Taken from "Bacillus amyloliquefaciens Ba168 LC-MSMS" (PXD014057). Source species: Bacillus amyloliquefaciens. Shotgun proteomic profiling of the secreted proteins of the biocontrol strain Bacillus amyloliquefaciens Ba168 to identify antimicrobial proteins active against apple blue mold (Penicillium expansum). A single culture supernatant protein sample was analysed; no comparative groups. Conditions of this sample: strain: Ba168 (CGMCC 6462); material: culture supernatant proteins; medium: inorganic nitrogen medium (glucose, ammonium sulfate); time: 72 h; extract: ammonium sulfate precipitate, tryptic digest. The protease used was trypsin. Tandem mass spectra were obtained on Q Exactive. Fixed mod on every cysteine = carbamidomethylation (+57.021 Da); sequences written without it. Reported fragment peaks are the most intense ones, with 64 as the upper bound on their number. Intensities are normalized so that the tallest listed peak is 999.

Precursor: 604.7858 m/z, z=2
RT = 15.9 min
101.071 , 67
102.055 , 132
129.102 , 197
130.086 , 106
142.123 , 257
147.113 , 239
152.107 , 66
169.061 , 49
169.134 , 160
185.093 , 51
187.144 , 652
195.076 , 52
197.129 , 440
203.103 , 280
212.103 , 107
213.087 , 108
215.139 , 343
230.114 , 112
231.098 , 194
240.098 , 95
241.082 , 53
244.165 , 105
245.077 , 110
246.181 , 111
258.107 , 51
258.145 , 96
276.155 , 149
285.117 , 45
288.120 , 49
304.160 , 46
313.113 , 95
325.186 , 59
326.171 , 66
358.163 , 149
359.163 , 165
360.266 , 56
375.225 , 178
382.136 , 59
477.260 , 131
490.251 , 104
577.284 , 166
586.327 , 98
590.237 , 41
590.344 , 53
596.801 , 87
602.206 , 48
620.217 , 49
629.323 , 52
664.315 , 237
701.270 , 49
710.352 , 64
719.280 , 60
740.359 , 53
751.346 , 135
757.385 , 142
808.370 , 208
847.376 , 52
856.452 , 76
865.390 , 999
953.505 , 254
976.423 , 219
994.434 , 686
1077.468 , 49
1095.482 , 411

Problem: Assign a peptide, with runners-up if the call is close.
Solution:
1. ITEGGSSSDVEK - 0.99

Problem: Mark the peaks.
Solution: 102.055 [immonium E] | 129.102 [y1-H2O] | 130.086 [y1-NH3] | 147.113 [y1] | 187.144 [a2] | 197.129 [b2-H2O] | 203.103 [int(TE-CO)] | 213.087 [int(TE-H2O)] | 215.139 [b2] | 231.098 [int(TE)] | 258.145 [y2-H2O] | 276.155 [y2] | 288.120 [int(TEG)] | 326.171 [b3-H2O] | 375.225 [y3] | 490.251 [y4] | 577.284 [y5] | 664.315 [y6] | 751.346 [y7] | 808.370 [y8] | 847.376 [y9-H2O] | 865.390 [y9] | 976.423 [y10-H2O] | 994.434 [y10] | 1077.468 [y11-H2O] | 1095.482 [y11]

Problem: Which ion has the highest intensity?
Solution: m/z 865.390 represents y9, namely the last 9 residues (GGSSSDVEK), charge 1+.

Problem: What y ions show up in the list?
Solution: y1, y2, y3, y4, y5, y6, y7, y8, y9, y10 and y11.

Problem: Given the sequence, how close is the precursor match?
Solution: That is an error of +0.2 ppm, since the calculated m/z is 604.7857.